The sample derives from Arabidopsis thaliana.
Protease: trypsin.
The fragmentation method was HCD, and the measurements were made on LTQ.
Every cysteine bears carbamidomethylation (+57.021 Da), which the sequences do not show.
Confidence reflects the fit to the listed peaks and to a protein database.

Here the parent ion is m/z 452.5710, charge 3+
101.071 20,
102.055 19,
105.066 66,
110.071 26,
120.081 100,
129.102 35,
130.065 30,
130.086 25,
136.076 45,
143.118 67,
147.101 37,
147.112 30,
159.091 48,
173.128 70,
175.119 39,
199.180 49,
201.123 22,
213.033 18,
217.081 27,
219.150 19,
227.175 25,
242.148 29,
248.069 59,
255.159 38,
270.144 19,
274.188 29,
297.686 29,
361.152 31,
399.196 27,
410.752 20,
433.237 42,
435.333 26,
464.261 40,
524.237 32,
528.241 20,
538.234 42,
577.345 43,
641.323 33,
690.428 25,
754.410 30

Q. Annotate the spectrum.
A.
147.112 y1
399.196 y3
528.241 y4
641.323 y5
754.410 y6
248.069 b2
361.152 b3
129.102 y1-H2O
130.086 y1-NH3
101.071 imm(Q)
102.055 imm(E)
110.071 imm(H)

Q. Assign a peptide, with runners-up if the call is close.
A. SCIIQILEHDK
P(correct): 99%

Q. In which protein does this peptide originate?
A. Eukaryotic translation initiation factor 3 subunit L (Q8H152), residues 189 to 199 (shared; other genes: 5).

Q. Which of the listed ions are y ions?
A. y1, y3, y4, y5 and y6.

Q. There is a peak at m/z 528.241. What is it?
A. The signal at m/z 528.241 is annotated y4: the last 4 residues (EHDK), charge 1+.

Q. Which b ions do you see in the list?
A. b2 and b3.